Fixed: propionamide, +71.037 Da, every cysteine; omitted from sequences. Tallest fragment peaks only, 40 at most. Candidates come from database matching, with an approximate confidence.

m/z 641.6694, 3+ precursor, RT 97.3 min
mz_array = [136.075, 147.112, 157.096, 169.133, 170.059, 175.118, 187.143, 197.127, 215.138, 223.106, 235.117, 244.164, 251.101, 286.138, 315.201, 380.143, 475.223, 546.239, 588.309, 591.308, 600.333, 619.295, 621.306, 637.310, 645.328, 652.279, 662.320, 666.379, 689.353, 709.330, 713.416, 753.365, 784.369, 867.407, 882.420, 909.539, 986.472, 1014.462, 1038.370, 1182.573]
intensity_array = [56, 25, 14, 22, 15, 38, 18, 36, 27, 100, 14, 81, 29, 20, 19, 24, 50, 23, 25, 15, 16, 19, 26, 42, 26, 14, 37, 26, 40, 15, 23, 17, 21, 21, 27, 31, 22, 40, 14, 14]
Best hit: RFGPYYTEPVIAGLDPK
How sure: fairly high
Formula: C91H135N21O25; Matched intensity: 33%; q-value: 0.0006; Protein: Proteasome subunit beta type-3 (PSMB3, P49720)
Fragment ions: y1 147.11, y2 244.16, y6 600.33, y7 713.42, y9 909.54, b5 621.31, b6 784.37, b8 1014.46, b7-H2O 867.41, a8 986.47, GLD internal 286.14, Y immonium 136.08

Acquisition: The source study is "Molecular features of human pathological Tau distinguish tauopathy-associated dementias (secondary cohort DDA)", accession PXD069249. This one is from Homo sapiens. Recorded for this sample: material: brain tissue, Brodmann area 39; extract: sarkosyl-insoluble fraction; clinical group: corticobasal degeneration. Protease used: trypsin. Note that the data were acquired on Q Exactive HF with HCD fragmentation.